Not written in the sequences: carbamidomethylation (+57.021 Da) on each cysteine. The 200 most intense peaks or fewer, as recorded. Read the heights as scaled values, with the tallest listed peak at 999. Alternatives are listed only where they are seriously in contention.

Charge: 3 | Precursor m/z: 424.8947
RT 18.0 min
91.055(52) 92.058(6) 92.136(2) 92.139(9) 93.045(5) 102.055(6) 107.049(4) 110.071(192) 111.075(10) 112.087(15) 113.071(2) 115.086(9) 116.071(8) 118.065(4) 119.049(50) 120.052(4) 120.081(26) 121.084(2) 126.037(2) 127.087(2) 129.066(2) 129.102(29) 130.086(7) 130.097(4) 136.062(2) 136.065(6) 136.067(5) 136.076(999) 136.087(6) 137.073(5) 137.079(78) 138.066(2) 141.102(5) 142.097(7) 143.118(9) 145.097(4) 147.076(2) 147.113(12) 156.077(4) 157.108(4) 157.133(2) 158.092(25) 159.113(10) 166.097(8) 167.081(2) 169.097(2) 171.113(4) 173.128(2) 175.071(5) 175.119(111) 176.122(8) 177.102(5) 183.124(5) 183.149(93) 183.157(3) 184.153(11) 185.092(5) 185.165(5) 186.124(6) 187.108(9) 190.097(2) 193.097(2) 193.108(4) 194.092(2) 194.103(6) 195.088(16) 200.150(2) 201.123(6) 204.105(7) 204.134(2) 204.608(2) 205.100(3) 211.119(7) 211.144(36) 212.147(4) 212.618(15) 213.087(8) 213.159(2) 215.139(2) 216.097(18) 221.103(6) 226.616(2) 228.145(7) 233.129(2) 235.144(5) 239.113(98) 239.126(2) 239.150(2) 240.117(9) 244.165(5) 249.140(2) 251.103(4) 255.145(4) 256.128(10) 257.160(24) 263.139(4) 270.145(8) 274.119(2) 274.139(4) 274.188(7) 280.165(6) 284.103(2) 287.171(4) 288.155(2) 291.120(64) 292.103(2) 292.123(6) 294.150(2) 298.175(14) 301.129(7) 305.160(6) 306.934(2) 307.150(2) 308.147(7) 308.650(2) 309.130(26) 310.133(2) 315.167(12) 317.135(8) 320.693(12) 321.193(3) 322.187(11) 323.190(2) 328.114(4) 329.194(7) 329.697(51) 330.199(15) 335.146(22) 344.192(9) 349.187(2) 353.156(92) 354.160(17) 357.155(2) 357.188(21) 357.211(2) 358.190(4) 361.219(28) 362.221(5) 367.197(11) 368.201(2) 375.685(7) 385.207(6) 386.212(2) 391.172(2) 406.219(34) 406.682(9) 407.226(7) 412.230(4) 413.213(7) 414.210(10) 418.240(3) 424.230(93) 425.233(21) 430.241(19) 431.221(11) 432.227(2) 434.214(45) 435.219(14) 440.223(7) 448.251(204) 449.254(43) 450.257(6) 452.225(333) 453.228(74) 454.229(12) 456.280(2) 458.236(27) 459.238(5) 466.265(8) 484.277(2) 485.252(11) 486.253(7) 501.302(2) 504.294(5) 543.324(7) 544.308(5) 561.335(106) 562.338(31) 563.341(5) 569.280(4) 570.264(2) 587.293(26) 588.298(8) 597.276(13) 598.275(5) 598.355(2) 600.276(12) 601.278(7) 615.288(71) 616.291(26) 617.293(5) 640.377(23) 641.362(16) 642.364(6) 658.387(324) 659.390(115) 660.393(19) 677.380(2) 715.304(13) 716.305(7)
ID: HTNVYPLSSVR
ID confidence: confident, 99%
Molecular formula: C56H89N17O17; Mass error: +0.0 ppm; Backbone bonds with an ion: 9 of 10; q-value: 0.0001; Measured neutral mass: 1271.662 Da; Stretches of unproven order: H1-T2
Peak annotations: y1 at 175.119, y2 at 274.188, y3 at 361.219, y4 at 448.251, y5 at 561.335, y6 at 658.387, y6++ at 329.697, b2 at 239.113, b3 at 353.156, b4 at 452.225, b4++ at 226.616, b5 at 615.288, b5++ at 308.147, b7++ at 413.213, y1-H2O at 157.108, y1-NH3 at 158.092, y2-NH3 at 257.160, y3-NH3 at 344.192, y4-H2O at 430.241, y4-NH3 at 431.221, y5-H2O at 543.324, y5-NH3 at 544.308, y6-H2O at 640.377, y6-NH3 at 641.362, y6-H2O++ at 320.693, b2-H2O at 221.103, b3-H2O at 335.146, b4-H2O at 434.214, b5-H2O at 597.276, a2 at 211.119, a4 at 424.230, a5 at 587.293, internal-SS-CO at 147.076, internal-SV-CO at 159.113, internal-SV-H2O at 169.097, internal-LS-CO at 173.128, internal-SS at 175.071, internal-PL-CO at 183.149, internal-SV at 187.108, internal-LS at 201.123, internal-PL at 211.144, internal-TN at 216.097, internal-VY-CO at 235.144, internal-SSV-H2O at 256.128, internal-VY at 263.139, internal-LSS-H2O at 270.145, internal-SSV at 274.139, internal-PLS-H2O at 280.165, internal-LSS at 288.155, internal-PLS at 298.175, internal-TNV at 315.167, internal-PLSS at 385.207, internal-PLSSV at 484.277, imm(H) at 110.071, imm(R-NH3) at 112.087, imm(Y) at 136.076, imm(H) 13C at 111.075, imm(Y) 13C at 137.079, y1 13C at 176.122, internal-PL-CO 13C at 184.153, internal-PL 13C at 212.147, b2 13C at 240.117, b5++ 13C at 308.650, y6-H2O++ 13C at 321.193, y6++ 13C at 330.199, b3 13C at 354.160, y3 13C at 362.221, internal-PLSS 13C at 386.212, a4 13C at 425.233, y4-NH3 13C at 432.227, b4-H2O 13C at 435.219, y4 13C at 449.254, y4 13C2 at 450.257, b4 13C at 453.228, b4 13C2 at 454.229, y5 13C at 562.338, y5 13C2 at 563.341, a5 13C at 588.298, b5-H2O 13C at 598.275, b5 13C at 616.291, b5 13C2 at 617.293, y6-NH3 13C at 642.364, y6 13C at 659.390, y6 13C2 at 660.393

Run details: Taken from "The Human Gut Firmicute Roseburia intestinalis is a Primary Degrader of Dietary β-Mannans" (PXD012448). Taxon: Roseburia intestinalis L1-82. Sample details: strain: L1-82; genome: PRJNA30005; medium: YCFA with 0.5% glucose; time: mid-exponential phase. Peptides were produced with trypsin as the protease. The instrument in this experiment was Q Exactive; ions were fragmented by HCD.